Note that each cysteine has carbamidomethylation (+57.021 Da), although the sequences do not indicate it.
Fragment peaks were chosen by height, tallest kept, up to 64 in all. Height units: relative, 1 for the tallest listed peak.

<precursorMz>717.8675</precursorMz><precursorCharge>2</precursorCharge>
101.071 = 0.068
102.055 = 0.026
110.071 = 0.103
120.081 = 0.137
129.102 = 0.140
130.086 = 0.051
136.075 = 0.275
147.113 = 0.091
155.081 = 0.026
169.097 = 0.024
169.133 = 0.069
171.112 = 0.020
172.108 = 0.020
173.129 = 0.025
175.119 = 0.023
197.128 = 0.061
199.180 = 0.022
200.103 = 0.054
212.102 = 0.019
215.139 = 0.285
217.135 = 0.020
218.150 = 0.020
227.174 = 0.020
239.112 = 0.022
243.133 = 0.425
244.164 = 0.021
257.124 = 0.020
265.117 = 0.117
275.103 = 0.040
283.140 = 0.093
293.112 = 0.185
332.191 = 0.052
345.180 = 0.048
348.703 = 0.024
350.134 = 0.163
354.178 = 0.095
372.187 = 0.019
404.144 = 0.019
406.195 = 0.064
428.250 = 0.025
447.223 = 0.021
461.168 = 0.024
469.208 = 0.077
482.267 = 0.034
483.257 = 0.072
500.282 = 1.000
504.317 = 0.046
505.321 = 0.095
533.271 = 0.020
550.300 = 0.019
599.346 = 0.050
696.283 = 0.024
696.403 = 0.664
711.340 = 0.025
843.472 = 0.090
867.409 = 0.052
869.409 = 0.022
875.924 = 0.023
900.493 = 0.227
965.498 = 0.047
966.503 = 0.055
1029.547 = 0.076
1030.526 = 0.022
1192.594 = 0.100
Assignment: LEYEGFPVPANAK (confidence 0.99)
Theoretical neutral mass: 1433.7191 Da; Mass error: +1.0 ppm; Cleavages seen: 10 of 12; Source protein: Cilia- and flagella-associated protein 161 (CFAP161, Q6P656); Position in protein: 204-216; Neutral mass: 1433.720 Da; Order not shown by the fragments: L1-E2, P9-A10
Ion assignments: 147.113 -> y1+ | 218.150 -> y2+ | 332.191 -> y3+ | 500.282 -> y5+ | 599.346 -> y6+ | 696.403 -> y7+ | 348.703 -> y7++ | 843.472 -> y8+ | 900.493 -> y9+ | 1029.547 -> y10+ | 1192.594 -> y11+ | 243.133 -> b2+ | 406.195 -> b3+ | 129.102 -> y1-H2O+ | 130.086 -> y1-NH3+ | 483.257 -> y5-NH3+ | 215.139 -> a2+ | 169.097 -> internal PA | 169.133 -> internal PV-CO | 197.128 -> internal PV | 257.124 -> internal ANA | 265.117 -> internal EY-CO | 275.103 -> internal EY-H2O | 283.140 -> internal PAN | 293.112 -> internal EY | 350.134 -> internal YEG | 354.178 -> internal PANA | 550.300 -> internal PVPANA | 102.055 -> immonium E | 120.081 -> immonium F | 136.075 -> immonium Y

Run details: Material from Homo sapiens was analysed. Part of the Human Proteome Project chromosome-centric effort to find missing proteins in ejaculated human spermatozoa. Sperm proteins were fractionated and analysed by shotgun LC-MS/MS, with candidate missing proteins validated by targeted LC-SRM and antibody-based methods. Sample conditions: material: ejaculated spermatozoa. Protein cleavage by trypsin. Method used for fragmentation: HCD.